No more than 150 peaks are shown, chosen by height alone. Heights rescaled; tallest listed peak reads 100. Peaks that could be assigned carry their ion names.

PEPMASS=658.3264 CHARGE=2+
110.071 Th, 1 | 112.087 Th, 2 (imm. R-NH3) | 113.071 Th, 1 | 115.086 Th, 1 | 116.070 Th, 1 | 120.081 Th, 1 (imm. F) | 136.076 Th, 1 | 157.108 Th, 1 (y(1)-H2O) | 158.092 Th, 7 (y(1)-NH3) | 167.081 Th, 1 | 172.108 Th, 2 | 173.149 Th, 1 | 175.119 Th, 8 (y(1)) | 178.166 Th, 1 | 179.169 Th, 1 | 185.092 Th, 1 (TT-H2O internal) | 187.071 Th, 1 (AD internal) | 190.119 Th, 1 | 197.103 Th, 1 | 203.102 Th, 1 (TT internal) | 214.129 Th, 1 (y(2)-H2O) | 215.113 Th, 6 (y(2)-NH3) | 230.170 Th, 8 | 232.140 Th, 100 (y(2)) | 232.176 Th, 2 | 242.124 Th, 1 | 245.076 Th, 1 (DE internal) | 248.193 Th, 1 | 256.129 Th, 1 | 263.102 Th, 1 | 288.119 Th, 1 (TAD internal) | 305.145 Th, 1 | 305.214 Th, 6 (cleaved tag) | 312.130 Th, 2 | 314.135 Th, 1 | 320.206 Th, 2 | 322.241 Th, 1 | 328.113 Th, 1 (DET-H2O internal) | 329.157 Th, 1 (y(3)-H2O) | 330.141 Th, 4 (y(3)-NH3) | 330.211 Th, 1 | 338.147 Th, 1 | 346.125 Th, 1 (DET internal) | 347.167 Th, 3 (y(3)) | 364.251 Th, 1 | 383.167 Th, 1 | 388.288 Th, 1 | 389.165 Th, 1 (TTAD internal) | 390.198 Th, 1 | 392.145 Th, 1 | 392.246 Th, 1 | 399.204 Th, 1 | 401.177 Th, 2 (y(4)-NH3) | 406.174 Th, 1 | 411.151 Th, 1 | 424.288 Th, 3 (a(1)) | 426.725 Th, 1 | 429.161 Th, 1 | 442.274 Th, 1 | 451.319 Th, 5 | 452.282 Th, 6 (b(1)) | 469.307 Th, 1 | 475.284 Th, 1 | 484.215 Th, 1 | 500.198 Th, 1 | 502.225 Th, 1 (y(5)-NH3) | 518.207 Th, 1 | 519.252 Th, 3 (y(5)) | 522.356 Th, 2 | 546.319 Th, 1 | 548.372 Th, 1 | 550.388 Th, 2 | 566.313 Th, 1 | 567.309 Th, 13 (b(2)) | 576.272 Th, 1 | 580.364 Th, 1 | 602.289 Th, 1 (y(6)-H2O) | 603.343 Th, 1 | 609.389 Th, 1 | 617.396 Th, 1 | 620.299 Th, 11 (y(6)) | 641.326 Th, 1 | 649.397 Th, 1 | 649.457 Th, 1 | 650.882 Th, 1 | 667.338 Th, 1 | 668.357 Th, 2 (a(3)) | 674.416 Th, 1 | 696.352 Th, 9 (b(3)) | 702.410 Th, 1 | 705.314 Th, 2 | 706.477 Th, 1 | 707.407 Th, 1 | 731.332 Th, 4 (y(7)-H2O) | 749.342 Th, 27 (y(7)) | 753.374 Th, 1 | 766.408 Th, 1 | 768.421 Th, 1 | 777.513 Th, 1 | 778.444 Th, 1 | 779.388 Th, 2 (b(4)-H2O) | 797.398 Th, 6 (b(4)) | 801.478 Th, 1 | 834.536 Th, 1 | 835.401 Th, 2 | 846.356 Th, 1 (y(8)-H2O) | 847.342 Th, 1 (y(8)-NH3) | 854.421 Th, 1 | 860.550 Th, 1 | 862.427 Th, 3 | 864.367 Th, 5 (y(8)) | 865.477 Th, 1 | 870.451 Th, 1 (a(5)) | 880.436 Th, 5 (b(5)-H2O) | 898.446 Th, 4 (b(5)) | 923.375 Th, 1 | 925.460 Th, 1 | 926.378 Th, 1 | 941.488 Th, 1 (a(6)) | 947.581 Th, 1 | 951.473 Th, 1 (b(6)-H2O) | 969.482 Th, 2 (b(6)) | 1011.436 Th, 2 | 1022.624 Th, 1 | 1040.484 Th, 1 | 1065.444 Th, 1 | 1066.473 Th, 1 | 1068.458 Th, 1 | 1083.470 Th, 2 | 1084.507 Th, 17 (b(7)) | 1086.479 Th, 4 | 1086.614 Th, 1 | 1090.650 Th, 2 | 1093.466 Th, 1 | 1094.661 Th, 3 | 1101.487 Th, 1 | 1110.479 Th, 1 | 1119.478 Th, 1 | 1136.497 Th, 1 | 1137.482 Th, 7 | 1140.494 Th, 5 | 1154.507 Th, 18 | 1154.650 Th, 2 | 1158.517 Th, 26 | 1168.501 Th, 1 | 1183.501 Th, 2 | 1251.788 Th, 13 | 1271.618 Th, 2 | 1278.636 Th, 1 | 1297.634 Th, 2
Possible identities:
* [TMTpro]-FDETTADGR (prob. 99%)
Modifications: a TMTpro tag on the N-terminus
Monoisotopic mass: 1314.6376 Da
Observed mass: 1314.638 Da
Order not fixed by the main ion series: none

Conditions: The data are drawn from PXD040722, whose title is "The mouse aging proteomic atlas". The sample derives from Mus musculus. Enzymatic digestion was performed using trypsin. Which instrument? Orbitrap Fusion Lumos.